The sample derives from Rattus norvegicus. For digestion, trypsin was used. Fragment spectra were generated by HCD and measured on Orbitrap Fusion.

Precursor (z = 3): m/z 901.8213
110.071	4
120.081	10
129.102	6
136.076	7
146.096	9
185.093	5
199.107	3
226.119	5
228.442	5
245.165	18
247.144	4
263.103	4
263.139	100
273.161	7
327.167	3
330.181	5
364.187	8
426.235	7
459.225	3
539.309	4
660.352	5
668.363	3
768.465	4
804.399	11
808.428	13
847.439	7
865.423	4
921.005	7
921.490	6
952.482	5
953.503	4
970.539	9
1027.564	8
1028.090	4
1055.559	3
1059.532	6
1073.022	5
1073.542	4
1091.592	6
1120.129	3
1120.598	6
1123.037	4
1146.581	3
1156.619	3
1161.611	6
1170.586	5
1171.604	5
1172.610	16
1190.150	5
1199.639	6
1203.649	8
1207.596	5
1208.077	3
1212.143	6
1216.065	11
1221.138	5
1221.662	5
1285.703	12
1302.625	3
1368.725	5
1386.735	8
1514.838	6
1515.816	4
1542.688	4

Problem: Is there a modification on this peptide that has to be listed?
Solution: No reportable modification.

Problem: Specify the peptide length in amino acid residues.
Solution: 25 amino acid residues.

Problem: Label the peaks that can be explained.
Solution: 263.139 (y2 +PF) | 364.187 (y3 +T) | 247.144 (b2 +VF) | 660.352 (b5 +IYH) | 804.399 (b7 +GS) | 1059.532 (b10 +PTG) | 1172.610 (b11 +I) | 1285.703 (b12 +I) | 1386.735 (b13 +T) | 1514.838 (b14 +K) | 921.005 (b17++ +PTQ) | 970.539 (b18++ +V) | 1091.592 (b20++ +LE) | 1120.129 (b21++ +G) | 1221.138 (b23++ +TT) | 1171.604 (y11-H2O) | 1368.725 (b13-H2O) | 1161.611 (b22-H2O++) | 1212.143 (b23-H2O++) | 185.093 (int SP) | 199.107 (int PT) | 327.167 (int PTQ) | 426.235 (int PTQV) | 668.363 (int PTQVLE) | 110.071 (imm. H) | 120.081 (imm. F) | 136.076 (imm. Y)

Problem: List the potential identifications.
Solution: VFIYHGSPTGIITKPTQVLEGTTPF
Conf.: near certain, 99%

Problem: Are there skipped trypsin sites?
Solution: No missed cleavages.

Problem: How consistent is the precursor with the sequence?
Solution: The calculated m/z is 901.8179, so the error is +3.7 ppm.

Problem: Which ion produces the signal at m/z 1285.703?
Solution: Peak at m/z 1285.703, assigned b12: the first 12 residues (VFIYHGSPTGII), charge 1+.